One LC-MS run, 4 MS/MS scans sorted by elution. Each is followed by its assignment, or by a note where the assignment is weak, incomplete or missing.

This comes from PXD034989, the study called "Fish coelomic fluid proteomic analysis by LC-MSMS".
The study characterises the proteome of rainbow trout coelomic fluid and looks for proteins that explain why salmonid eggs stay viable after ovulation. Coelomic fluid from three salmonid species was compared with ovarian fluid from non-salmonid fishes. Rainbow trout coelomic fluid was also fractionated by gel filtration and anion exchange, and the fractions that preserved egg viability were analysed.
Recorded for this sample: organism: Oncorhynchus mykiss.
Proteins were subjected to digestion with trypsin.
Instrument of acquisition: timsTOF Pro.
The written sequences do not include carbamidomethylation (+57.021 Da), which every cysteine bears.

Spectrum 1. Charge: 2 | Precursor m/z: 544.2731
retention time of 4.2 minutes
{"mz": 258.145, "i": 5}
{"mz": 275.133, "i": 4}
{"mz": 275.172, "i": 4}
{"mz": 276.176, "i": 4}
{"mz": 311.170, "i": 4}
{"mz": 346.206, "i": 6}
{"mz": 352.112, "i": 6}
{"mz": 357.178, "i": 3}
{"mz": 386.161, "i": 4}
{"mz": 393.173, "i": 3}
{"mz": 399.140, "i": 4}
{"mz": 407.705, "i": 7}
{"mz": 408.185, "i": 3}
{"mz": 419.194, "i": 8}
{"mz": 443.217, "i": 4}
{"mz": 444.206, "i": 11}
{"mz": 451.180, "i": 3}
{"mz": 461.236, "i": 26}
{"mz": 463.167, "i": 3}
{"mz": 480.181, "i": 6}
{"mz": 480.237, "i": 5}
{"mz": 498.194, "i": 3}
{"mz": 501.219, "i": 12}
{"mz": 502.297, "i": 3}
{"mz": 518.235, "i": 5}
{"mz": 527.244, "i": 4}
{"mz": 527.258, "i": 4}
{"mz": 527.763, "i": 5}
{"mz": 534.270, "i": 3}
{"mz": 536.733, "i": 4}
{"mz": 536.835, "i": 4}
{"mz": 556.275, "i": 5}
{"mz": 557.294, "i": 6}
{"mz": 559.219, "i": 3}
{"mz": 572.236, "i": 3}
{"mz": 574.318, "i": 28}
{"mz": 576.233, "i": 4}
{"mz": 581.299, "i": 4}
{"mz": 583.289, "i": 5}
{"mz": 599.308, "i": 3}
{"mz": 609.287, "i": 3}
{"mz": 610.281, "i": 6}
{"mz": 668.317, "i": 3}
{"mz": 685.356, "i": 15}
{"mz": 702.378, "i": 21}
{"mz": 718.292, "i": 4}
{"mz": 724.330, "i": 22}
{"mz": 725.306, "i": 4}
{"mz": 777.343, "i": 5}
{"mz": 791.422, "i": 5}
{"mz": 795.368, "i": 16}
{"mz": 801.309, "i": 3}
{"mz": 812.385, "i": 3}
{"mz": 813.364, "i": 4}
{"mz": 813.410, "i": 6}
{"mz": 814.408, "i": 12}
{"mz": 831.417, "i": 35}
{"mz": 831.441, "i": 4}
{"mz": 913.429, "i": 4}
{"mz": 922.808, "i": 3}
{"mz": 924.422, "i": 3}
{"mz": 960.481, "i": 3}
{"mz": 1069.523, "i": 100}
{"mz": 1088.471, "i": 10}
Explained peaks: 831.417 = y7 | 574.318 = y5 | 461.236 = y4 | 724.330 = b6-H2O | 702.378 = y6 | 795.368 = b7-H2O | 685.356 = y6-NH3 | 814.408 = y7-NH3 | 444.206 = y4-NH3 | 407.705 = y7-NH3²⁺ | 813.410 = y7-H2O | 610.281 = b5-NH3 | 346.206 = y3 | 557.294 = y5-NH3 | 258.145 = y2-NH3 | 480.237 = y8²⁺ | 386.161 = b3 | 725.306 = b6-NH3 | 275.172 = y2 | 443.217 = y4-H2O | 813.364 = b7 | 609.287 = b5-H2O | 357.178 = int QLD | 924.422 = b8-NH3
Matches:
1. QQEQLDAQK, probability 0.99
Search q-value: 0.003; Measured neutral mass: 1086.532 Da

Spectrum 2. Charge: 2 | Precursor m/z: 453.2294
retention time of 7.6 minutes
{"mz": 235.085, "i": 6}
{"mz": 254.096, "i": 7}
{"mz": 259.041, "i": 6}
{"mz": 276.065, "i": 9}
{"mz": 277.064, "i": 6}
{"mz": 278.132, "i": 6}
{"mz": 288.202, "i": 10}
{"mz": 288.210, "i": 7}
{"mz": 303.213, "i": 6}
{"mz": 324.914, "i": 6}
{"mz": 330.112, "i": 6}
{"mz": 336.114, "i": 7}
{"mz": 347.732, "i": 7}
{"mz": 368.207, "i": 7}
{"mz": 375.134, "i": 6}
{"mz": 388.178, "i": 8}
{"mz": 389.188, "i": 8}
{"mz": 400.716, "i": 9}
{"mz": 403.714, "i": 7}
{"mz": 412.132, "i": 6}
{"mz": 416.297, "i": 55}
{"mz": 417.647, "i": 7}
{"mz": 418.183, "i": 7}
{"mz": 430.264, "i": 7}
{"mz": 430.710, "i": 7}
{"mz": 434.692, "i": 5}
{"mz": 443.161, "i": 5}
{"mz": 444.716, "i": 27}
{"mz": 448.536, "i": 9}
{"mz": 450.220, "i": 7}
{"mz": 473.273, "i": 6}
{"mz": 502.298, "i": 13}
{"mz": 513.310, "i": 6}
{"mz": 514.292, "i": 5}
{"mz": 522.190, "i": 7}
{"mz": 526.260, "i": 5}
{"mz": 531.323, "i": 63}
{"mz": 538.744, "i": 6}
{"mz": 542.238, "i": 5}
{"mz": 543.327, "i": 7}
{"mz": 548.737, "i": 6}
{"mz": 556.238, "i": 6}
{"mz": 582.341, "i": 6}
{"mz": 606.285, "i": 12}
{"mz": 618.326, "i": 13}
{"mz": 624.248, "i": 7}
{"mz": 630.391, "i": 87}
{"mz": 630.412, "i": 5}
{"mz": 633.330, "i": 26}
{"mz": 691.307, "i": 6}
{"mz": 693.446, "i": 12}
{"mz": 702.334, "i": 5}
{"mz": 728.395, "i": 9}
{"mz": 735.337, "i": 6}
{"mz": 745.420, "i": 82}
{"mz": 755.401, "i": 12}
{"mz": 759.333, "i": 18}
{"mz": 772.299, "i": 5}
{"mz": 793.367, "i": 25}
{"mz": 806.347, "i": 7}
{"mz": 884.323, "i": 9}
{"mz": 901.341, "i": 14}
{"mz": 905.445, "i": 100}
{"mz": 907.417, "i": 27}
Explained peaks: 905.445 = p | 630.391 = y5 | 745.420 = y6 | 531.323 = y4 | 416.297 = y3 | 444.716 = p-NH3²⁺ | 759.333 = b6 | 276.065 = b2 | 728.395 = y6-NH3 | 375.134 = b3 | 303.213 = y2 | 513.310 = y4-H2O | 514.292 = y4-NH3
Matches:
1. CDVDIRK, probability 0.95
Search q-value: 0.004; Measured neutral mass: 904.444 Da

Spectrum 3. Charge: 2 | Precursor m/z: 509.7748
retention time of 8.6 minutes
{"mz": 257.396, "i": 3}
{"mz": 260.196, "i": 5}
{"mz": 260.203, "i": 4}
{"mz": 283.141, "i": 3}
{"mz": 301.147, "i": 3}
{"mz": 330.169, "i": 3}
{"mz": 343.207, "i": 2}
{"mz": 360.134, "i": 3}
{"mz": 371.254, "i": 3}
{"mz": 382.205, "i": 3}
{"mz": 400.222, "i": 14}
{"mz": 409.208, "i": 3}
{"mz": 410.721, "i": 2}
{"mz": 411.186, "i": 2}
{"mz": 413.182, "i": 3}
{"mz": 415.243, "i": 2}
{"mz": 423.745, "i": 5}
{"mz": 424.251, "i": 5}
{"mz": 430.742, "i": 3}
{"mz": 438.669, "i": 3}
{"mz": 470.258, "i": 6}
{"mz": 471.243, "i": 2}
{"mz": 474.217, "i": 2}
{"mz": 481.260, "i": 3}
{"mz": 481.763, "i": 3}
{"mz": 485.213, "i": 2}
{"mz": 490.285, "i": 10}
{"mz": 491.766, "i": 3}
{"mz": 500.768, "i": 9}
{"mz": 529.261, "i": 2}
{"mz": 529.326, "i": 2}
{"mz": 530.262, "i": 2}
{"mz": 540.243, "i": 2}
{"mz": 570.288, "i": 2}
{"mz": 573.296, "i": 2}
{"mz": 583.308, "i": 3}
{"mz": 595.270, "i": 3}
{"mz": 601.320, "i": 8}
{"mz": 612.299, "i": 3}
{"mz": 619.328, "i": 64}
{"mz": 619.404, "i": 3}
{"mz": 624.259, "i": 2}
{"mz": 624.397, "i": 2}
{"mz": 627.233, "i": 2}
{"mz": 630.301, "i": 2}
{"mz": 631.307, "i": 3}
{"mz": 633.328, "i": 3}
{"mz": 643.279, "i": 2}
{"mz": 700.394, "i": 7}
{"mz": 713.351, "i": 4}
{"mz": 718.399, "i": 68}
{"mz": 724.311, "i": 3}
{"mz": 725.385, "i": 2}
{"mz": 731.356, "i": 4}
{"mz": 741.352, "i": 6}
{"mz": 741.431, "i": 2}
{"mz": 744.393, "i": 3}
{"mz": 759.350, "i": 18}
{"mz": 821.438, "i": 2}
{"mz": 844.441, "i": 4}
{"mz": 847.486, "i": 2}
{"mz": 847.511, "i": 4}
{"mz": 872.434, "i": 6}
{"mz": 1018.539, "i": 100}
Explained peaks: 1018.539 = p | 718.399 = y6 | 619.328 = y5 | 759.350 = b7 | 400.222 = b4 | 490.285 = y4 | 500.768 = p-H2O²⁺ | 601.320 = y5-H2O | 700.394 = y6-H2O | 872.434 = b8 | 741.352 = b7-H2O | 260.196 = y2 | 423.745 = y7²⁺ | 731.356 = a7 | 844.441 = a8 | 301.147 = b3 | 612.299 = b6-H2O | 283.141 = b3-H2O | 481.763 = y8²⁺ M+1 | 382.205 = b4-H2O | 481.260 = y8²⁺ | 415.243 = y7-NH3²⁺ | 630.301 = b6 | 529.261 = b5
Matches:
1. GDKVETELK, probability 0.99
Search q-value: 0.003; Measured neutral mass: 1017.535 Da

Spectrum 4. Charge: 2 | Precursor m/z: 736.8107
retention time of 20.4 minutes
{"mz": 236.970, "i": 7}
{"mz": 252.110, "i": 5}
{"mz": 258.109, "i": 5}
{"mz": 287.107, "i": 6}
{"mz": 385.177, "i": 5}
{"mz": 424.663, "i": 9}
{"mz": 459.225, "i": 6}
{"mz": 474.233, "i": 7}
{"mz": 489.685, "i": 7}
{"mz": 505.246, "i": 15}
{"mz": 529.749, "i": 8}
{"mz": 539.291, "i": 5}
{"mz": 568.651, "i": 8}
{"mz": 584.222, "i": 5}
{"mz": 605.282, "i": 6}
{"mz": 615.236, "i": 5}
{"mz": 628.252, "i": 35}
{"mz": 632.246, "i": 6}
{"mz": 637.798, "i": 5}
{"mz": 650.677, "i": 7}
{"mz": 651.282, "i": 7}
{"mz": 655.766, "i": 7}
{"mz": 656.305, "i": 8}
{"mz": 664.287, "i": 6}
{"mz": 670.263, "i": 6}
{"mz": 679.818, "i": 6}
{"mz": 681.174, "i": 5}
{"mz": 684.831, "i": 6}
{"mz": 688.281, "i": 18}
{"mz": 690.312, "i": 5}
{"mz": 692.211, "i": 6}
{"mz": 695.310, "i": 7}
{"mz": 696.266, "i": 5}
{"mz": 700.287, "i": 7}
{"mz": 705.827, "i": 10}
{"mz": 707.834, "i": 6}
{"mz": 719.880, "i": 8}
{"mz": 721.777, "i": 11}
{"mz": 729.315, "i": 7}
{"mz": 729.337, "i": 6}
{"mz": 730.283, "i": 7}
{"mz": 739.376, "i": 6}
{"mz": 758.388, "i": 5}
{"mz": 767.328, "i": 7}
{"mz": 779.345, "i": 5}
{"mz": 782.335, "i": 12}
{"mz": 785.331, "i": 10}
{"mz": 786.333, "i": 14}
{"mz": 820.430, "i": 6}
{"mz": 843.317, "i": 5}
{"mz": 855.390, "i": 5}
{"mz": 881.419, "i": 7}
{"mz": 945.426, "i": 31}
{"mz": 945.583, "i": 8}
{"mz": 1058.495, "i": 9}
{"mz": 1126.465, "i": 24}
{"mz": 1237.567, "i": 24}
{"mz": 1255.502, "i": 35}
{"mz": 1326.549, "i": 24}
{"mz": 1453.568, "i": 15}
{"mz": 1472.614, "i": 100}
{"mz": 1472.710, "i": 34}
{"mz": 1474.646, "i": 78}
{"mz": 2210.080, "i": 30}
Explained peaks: 1472.614 = p | 628.252 = b10²⁺ | 1255.502 = b10 | 1126.465 = b9 | 1326.549 = b11 | 688.281 = y6 | 785.331 = b6 | 767.328 = b6-H2O | 670.263 = y6-H2O
Matches:
1. LTWHSCPEDEAQ, probability 0.70
Measured neutral mass: 1471.607 Da